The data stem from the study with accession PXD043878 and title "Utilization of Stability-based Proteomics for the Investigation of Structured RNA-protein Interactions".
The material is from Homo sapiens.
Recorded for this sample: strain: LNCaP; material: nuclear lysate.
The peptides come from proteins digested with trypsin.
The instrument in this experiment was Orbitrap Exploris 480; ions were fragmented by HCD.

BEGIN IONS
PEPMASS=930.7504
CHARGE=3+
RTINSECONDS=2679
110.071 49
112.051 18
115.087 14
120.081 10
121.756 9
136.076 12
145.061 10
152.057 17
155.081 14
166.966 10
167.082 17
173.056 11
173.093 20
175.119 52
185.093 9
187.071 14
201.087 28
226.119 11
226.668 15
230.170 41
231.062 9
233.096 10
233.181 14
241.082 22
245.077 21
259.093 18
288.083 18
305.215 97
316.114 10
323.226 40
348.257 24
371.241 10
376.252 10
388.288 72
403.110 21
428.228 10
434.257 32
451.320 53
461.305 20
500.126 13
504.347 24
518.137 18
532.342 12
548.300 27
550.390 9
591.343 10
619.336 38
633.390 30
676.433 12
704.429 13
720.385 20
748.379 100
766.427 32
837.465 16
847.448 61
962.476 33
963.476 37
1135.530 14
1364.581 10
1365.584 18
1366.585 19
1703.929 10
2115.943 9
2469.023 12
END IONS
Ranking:
  (tmtpro)-ENAEVDGDDDAEEMEAK(tmtpro)AED [90%]
Molecular formula: C100[13C]14H178N24[15N]4O50S
Backbone bonds with an ion: 9 of 19
Source protein: Eukaryotic translation initiation factor 2 subunit 1 (EIF2S1, P05198)
Protein's organism: Homo sapiens
Observed mass: 2789.229 Da
Stretches of unproven order: G7-D10, A11-E15, K17-D20
Annotation: {"b4": 748.379, "cleaved tag": 305.215, "b5": 847.448, "b3": 619.336, "b6 isotope": 963.476, "b6": 962.476, "b1": 434.257, "y4": 766.427, "internal-EAK(tmtpro)": 633.390, "b2": 548.300, "internal-DGDD": 403.110, "y2-H2O": 245.077, "a4": 720.385, "internal-DGD": 288.083, "y5": 837.465, "internal-EAK(tmtpro)A": 704.429, "b10": 1364.581, "y3-H2O": 316.114, "a3": 591.343}